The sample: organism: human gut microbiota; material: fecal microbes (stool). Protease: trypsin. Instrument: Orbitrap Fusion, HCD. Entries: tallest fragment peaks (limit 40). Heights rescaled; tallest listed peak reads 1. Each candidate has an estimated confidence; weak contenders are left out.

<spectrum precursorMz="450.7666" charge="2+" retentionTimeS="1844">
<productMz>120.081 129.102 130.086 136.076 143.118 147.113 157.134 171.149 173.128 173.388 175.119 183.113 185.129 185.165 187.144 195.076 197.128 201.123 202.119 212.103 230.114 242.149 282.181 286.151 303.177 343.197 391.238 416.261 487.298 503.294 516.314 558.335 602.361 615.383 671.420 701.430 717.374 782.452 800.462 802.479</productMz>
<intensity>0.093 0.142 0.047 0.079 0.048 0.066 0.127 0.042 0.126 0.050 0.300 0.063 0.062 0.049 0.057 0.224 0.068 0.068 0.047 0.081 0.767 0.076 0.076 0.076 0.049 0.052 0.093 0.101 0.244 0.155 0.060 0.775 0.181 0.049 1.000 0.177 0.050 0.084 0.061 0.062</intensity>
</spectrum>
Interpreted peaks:
* 157.13 = int(IA-CO)
* 175.12 = y1+
* 185.13 = int(IA)
* 202.12 = a2+
* 212.10 = b2-H2O+
* 230.11 = b2+
* 242.15 = int(QI)
* 286.15 = y2-NH3+
* 303.18 = y2+
* 343.20 = b3+
* 416.26 = y3+
* 487.30 = y4+
* 558.34 = y5+
* 671.42 = y6+
* 782.45 = y7-NH3+
Leading candidate: TQIAALQR (99%)
Calculated mass: 899.5189 Da
Mass error: -0.2 ppm
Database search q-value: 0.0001
Neutral mass: 899.519 Da